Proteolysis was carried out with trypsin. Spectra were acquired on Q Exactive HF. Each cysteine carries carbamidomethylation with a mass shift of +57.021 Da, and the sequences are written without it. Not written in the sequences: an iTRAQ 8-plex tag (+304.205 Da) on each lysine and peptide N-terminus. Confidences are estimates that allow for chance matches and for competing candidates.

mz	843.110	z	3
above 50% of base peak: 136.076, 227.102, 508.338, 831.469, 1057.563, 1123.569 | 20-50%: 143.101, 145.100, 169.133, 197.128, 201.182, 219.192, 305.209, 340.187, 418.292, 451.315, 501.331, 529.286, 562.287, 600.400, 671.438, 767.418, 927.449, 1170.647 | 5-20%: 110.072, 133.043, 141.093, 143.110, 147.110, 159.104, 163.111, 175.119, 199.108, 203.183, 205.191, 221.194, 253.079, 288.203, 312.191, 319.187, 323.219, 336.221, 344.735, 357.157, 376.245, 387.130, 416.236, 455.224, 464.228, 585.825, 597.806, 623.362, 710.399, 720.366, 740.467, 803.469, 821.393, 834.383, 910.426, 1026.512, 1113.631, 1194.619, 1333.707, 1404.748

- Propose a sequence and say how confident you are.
  PVVACPEIYAPVCGSDGK
P(correct): 0.99

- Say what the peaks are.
  451.315 → y1
508.338 → y2
623.362 → y3
710.399 → y4
767.418 → y5
927.449 → y6
464.228 → y6^2
1026.512 → y7
1123.569 → y8
562.287 → y8^2
597.806 → y9^2
501.331 → b2
600.400 → b3
671.438 → b4
831.469 → b5
1057.563 → b7
1170.647 → b8
1333.707 → b9
1404.748 → b10
910.426 → y6-NH3
455.224 → y6-H2O^2
803.469 → a5
169.133 → internal PV-CO
197.128 → internal PV
199.108 → internal PE-CO
227.102 → internal PE
340.187 → internal PEI
357.157 → internal PVC
387.130 → internal CPE
133.043 → imm C(cam)
136.076 → imm Y